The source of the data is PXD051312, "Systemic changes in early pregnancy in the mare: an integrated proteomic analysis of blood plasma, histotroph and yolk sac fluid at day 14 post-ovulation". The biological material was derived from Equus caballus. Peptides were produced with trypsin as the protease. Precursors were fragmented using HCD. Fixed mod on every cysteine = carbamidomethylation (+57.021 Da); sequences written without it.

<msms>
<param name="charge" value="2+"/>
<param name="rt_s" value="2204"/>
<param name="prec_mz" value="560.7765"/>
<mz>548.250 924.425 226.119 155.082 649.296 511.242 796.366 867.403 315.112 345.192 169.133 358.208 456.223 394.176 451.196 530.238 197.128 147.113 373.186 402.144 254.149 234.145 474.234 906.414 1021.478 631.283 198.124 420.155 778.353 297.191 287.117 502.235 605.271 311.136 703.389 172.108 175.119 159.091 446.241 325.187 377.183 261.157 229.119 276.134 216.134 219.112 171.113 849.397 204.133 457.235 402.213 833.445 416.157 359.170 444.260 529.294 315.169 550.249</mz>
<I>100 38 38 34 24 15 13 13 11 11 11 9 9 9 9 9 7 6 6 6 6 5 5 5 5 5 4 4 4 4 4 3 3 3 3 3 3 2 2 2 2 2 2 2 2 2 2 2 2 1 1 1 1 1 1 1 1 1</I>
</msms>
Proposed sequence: VPGAFTPGCSK (firm)
Formula: C49H77N13O15S
Theoretical neutral mass: 1119.5383 Da
Explained intensity: 84%
Backbone bonds with an ion: 10 of 10
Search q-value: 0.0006
Neutral mass: 1119.538 Da
Cleavage: one end was not made by the enzyme
Residues whose order the peaks leave open: none
Marked peaks: 147.113 = y1, 234.145 = y2, 394.176 = y3, 451.196 = y4, 548.250 = y5, 649.296 = y6, 796.366 = y7, 867.403 = y8, 924.425 = y9, 1021.478 = y10, 511.242 = y10(2+), 197.128 = b2, 254.149 = b3, 325.187 = b4, 216.134 = y2-H2O, 530.238 = y5-H2O, 631.283 = y6-H2O, 778.353 = y7-H2O, 849.397 = y8-H2O, 906.414 = y9-H2O, 502.235 = y10-H2O(2+), 169.133 = a2, 297.191 = a4, 155.082 = int PG, 219.112 = int AF, 226.119 = int PGA, 276.134 = int GAF, 315.112 = int PGC, 373.186 = int PGAF, 377.183 = int GAFT, 402.144 = int PGCS, 416.157 = int TPGC, 474.234 = int PGAFT